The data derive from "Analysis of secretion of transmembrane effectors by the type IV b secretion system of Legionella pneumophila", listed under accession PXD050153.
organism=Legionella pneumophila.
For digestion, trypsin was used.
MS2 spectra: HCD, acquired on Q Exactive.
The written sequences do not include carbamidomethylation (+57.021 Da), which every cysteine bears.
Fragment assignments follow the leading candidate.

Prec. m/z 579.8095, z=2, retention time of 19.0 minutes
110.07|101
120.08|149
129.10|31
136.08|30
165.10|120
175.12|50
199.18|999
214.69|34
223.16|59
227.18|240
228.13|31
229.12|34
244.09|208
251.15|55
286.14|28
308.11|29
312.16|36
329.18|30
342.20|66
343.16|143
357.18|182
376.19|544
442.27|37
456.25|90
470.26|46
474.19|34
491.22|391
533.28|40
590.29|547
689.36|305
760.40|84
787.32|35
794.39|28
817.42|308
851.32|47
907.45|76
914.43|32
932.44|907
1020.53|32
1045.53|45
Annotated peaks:
  175.12 y1 +R
  376.19 y4 +GSG
  491.22 y5 +N(+0.98)
  590.29 y6 +V
  689.36 y7 +V
  760.40 y8 +A
  817.42 y9 +G
  932.44 y10 +D
  1045.53 y11 +I
  227.18 b2 +LI
  342.20 b3 +D
  470.26 b5 +GA
  474.19 y5-NH3
  914.43 y10-H2O
  199.18 a2
  442.27 a5
  228.13 int GAV
  229.12 int ID
  244.09 int DGA
  286.14 int IDG
  343.16 int DGAV
  357.18 int IDGA
What it could be:
1) LIDGAVVN(+0.98)GSGR	99%
PTMs: deamidation on N8
Elemental formula: C48H83N15O18
Theoretical neutral mass: 1157.6041 Da
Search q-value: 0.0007
Neutral mass: 1157.604 Da
Order taken from the database: G9-G11